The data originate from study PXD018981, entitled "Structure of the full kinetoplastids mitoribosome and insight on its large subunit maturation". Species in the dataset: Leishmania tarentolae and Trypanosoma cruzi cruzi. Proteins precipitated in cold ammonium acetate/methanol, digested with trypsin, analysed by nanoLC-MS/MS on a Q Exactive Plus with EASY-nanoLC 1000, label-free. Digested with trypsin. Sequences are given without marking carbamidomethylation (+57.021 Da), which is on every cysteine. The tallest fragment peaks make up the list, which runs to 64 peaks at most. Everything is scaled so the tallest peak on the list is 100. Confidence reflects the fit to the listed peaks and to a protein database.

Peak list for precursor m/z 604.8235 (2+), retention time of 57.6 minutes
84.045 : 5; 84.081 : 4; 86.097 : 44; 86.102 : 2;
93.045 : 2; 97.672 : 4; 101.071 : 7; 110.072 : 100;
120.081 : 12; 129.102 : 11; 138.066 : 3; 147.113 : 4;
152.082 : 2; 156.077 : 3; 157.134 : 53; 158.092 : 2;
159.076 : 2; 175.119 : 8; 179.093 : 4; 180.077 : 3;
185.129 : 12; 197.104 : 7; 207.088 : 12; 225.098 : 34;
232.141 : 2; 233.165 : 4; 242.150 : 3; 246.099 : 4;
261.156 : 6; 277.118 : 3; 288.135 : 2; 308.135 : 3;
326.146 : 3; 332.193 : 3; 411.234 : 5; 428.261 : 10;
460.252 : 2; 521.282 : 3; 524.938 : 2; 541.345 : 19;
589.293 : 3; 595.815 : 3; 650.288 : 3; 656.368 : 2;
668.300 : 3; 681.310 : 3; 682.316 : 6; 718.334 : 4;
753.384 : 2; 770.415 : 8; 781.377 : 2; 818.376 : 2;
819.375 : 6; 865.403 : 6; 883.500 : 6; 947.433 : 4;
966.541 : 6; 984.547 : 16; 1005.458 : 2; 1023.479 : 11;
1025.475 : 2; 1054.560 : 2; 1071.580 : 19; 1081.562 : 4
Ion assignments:
- 175.119: y1
- 232.141: y2
- 428.261: y4
- 541.345: y5
- 656.368: y6
- 770.415: y7
- 883.500: y8
- 984.547: y9
- 1071.580: y10
- 225.098: b2
- 326.146: b3
- 668.300: b6
- 781.377: b7
- 158.092: y1-NH3
- 411.234: y4-NH3
- 753.384: y7-NH3
- 966.541: y9-H2O
- 1054.560: y10-NH3
- 207.088: b2-H2O
- 308.135: b3-H2O
- 650.288: b6-H2O
- 197.104: a2
- 595.815: prec-H2O++
- 86.097: imm(L/I)
- 110.072: imm(H)
Likeliest peptide: HSTINDLPVGR
Match confidence: 99%
Modified residues: none
Theoretical neutral mass: 1207.6309 Da
Intensity explained: 60%
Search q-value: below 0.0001
Taxon: Leishmania tarentolae
Neutral mass: 1207.632 Da
Residues whose order the peaks leave open: P8-V9